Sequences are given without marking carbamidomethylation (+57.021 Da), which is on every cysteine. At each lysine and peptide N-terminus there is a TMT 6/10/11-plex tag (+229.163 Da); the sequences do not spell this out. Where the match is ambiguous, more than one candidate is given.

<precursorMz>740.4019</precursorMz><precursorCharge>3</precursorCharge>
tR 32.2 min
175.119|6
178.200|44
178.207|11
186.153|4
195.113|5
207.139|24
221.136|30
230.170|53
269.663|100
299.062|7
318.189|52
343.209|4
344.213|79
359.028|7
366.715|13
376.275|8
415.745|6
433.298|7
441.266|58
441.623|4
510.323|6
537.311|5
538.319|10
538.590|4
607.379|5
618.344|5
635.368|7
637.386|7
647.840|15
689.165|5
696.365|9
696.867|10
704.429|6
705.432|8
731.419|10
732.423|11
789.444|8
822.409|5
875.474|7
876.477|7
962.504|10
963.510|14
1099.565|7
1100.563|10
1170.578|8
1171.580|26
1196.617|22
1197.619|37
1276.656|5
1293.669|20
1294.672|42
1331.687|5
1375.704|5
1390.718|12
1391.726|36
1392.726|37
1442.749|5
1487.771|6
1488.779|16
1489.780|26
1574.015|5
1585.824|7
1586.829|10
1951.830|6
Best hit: GGPPPPPPPPHSSGPPPPPAR
Certainty: 0.99
Mods: only the fixed ones
Molecular formula: C100[13C]4H156N27[15N]O26
Theoretical neutral mass: 2218.1850 Da
Share of listed intensity explained: 39%
Cleavages seen: 16 of 20
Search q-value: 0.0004
Protein: Actin nucleation-promoting factor WASL (Wasl, Q91YD9)
Residues: 282-302
Measured neutral mass: 2218.184 Da
Stretches of unproven order: G1-G2, S13-G14, P19-A20
Peaks accounted for: y(1) at 175.12, y(3) at 343.21, y(5) at 537.31, y(7) at 731.42, y(9) at 875.47, y(10) at 962.50, y(11) at 1099.57, y(12) at 1196.62, y(13) at 1293.67, y(14) at 1390.72, y(15) at 1487.77, b(2) at 344.21, b(3) at 441.27, b(4) at 538.32, b(5) at 635.37, b(6) at 732.42, b(14) at 1488.78, b(15) at 1585.82, a(4) at 510.32, a(5) at 607.38, a(6) at 704.43, intact tag at 230.17, y(9) isotope at 876.48, b(14) isotope at 1489.78, b(15) isotope at 1586.83

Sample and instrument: organism=Mus musculus. Sample conditions: run type: fraction series; material: liver; genotype: Hlcs floxed; time: 24 h fasted; tmt mix: eGFP-injected control and iCre-injected Hlcs liver knockout; fraction: 24. Digestion: trypsin. Peptides were fragmented with HCD and the spectra were recorded on Orbitrap Fusion Lumos.